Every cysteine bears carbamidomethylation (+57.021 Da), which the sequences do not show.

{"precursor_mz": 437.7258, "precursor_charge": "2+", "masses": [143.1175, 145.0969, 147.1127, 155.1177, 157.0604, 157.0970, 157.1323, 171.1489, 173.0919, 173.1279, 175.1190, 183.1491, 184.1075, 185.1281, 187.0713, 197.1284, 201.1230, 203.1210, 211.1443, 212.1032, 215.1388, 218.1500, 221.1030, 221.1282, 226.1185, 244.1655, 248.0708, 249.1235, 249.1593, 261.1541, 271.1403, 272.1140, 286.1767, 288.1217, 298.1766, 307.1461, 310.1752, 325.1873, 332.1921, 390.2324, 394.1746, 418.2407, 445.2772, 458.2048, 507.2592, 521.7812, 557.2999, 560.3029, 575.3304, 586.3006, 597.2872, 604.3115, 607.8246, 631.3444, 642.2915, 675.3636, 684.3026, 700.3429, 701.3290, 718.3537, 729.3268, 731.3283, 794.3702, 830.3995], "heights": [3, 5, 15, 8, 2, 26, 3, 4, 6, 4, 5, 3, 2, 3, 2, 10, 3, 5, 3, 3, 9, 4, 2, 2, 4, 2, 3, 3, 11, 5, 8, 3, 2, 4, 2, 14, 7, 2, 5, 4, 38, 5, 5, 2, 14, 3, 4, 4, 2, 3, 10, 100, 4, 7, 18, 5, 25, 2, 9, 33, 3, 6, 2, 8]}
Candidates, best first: {"GVNPLSCK": 0.99}
Precursor mass error: -0.9 ppm
Intensity explained: 55%
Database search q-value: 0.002
Observed mass: 873.437 Da
Order not shown by the fragments: G1-V2
Fragment annotation:
147.1127 → y1
157.0970 → b2
173.1279 → internal-LS-CO
183.1491 → internal-PL-CO
184.1075 → internal-NP-CO
201.1230 → internal-LS
211.1443 → internal-PL
212.1032 → internal-NP
248.0708 → internal-SC
271.1403 → b3
298.1766 → internal-PLS
307.1461 → y2
325.1873 → internal-NPL
394.1746 → y3
458.2048 → internal-PLSC
507.2592 → y4
586.3006 → y5-H2O
604.3115 → y5
700.3429 → y6-H2O
701.3290 → y6-NH3
718.3537 → y6

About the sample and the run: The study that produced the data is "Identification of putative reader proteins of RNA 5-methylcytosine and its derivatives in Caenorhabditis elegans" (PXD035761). The biological source of the sample is Caenorhabditis elegans. Sample conditions: material: whole worm lysate, RNA bait pulldown; time: gravid adult; medium: NGM plates with E. coli HB101. Enzyme used for proteolysis: trypsin. Note that the instrument was Q Exactive. Fragment peaks have been charge-reduced to 1+ wherever their charge could be determined.